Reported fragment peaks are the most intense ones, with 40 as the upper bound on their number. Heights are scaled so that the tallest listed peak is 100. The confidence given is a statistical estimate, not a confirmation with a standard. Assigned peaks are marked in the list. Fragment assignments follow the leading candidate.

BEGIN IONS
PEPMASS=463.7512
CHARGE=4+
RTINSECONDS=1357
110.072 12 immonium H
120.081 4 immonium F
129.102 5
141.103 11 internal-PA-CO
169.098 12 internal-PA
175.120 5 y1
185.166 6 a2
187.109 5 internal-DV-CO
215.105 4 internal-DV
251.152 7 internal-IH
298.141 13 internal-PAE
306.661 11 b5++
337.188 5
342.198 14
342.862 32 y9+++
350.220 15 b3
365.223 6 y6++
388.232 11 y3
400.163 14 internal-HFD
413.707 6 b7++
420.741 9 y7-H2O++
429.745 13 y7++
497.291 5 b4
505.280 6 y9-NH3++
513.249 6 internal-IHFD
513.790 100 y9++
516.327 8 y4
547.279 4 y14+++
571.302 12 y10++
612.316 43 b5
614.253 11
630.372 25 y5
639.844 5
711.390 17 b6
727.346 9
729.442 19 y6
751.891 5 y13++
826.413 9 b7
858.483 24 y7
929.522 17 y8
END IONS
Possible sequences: {"VIHFDVDPAEVNKNVR": 0.99}
Formula: C82H130N24O25
Bond coverage: 13 of 15
Protein's organism: Acididesulfobacillus acetoxydans
Neutral mass: 1850.976 Da
Residues the ladder does not order: V1-I2, N14-V15

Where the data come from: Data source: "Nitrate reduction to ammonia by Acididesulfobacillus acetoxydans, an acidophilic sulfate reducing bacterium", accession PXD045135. The sample derives from Acididesulfobacillus acetoxydans. Conditions of this sample: strain: DSM 29876; material: cells; medium: anoxic basal medium with glycerol and yeast extract; time: mid-exponential phase; treatment: sulfate as electron acceptor (20 mM sulfate). The enzyme used for digestion was trypsin. Peptides were fragmented with HCD and the spectra were recorded on Orbitrap Exploris 480.